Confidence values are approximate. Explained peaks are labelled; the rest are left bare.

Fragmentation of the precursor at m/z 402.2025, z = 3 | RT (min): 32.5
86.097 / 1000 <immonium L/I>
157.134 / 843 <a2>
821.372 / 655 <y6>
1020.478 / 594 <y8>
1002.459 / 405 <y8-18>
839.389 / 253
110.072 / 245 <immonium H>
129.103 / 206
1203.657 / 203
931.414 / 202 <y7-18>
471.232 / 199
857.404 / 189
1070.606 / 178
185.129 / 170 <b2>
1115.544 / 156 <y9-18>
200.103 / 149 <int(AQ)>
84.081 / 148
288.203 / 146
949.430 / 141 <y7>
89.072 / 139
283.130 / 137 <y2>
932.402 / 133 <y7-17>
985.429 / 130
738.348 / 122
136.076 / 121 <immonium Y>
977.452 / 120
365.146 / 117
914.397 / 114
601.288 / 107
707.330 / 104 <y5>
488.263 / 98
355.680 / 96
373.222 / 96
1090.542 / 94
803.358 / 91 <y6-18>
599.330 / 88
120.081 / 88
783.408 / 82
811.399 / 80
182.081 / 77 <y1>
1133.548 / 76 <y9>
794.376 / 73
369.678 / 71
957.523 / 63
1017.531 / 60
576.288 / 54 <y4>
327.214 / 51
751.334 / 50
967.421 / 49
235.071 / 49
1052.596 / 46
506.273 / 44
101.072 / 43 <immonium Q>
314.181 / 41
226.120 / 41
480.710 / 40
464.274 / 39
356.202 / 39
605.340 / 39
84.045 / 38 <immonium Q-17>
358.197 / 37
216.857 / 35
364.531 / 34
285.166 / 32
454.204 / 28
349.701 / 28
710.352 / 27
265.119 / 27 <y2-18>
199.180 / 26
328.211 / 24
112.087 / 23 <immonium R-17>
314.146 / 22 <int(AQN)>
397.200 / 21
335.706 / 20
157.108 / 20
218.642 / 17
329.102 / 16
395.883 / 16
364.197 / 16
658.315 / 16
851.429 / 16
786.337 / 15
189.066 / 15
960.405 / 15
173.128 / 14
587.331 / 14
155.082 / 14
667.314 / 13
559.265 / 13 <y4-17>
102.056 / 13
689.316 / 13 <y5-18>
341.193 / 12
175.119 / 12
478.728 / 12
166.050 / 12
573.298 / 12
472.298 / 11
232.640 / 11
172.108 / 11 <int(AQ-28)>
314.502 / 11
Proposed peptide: ALAQNMRHTY (confidence 99%)
Modified residues: none
Chemical formula: C51H81N17O15S
Order taken from the database: R7-H8

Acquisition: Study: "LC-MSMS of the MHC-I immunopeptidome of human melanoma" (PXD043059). The sample under study is from Homo sapiens. Experimental condition: extract: MHC class I immunoprecipitated peptides. Protease: none. Which instrument? orbitrap.